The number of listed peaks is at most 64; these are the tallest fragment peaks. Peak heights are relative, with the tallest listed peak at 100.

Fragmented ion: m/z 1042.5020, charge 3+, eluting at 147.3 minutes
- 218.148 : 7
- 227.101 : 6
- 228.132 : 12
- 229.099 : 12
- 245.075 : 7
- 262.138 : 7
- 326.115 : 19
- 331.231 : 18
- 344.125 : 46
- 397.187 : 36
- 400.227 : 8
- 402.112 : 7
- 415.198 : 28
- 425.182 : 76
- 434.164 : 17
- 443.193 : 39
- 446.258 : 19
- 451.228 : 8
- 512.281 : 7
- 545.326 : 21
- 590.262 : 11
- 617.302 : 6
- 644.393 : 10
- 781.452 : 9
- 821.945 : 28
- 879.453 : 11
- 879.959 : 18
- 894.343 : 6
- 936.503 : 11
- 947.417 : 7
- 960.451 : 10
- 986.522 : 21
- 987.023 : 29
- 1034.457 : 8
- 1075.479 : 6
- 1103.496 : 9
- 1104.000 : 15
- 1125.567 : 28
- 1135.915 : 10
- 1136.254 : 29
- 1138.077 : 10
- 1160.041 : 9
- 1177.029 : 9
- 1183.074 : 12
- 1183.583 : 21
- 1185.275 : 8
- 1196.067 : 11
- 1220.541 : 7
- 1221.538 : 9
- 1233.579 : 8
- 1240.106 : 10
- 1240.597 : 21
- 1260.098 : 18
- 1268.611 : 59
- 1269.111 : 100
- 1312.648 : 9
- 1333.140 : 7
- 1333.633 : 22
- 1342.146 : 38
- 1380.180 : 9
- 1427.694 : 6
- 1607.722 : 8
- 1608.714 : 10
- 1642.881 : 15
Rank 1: C[Pyro-carbamidomethyl]LSVFGNDYDTLDGTGVRDYIHVVDLAK
Match probability: 0.70
Precursor neutral mass: 3124.484 Da
Labelled peaks:
218.148 → y2
229.099 → a2
326.115 → b3-H2O
331.231 → y3
344.125 → b3
415.198 → a4
425.182 → b4-H2O
434.164 → internal FGND
443.193 → b4
446.258 → y4
451.228 → internal HVVD
545.326 → y5
590.262 → b5
644.393 → y6
781.452 → y7
821.945 → y15++
879.453 → y16++
879.959 → y16++ iso1
986.522 → y18++
987.023 → y18++ iso1
1125.567 → y20++
1183.074 → y21++
1183.583 → y21++ iso1
1240.106 → y22++
1240.597 → y22++ iso1
1260.098 → y23-NH3++
1268.611 → y23++
1269.111 → y23++ iso1
1333.140 → y24-H2O++
1333.633 → y24-NH3++
1342.146 → y24++
1642.881 → y15

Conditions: The sample was taken from Sparus aurata. The sample: material: skin mucus; treatment: hypoxia. enzyme=trypsin. For these measurements the instrument was Q Exactive.